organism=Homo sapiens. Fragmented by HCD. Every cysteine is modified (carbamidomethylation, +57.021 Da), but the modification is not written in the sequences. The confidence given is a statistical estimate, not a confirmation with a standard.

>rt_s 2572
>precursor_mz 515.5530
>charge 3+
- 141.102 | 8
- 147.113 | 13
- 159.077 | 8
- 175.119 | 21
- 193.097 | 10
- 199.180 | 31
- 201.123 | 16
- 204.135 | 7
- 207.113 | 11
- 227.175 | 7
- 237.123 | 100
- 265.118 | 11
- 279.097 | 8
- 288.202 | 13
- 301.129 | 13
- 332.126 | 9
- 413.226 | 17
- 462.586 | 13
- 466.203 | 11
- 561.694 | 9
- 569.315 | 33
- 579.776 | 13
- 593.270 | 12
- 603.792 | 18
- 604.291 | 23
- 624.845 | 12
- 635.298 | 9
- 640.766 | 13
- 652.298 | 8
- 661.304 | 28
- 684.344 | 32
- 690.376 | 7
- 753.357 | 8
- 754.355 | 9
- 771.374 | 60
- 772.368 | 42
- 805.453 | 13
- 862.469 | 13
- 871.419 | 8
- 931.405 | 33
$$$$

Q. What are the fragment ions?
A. y(1) at 175.119 | internal VT at 201.123 | a(2) at 237.123 | b(2) at 265.118 | internal YD at 279.097 | y(3) at 413.226 | y(8)++ at 466.203 | y(5) at 569.315 | y(11)++ at 640.766 | y(6) at 684.344 | y(7)-H2O at 753.357 | y(7) at 771.374 | y(8) at 931.405

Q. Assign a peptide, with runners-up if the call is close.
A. {"TYDSFCSN(deam)GVTHR": "99%"}

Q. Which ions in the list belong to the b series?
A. b2.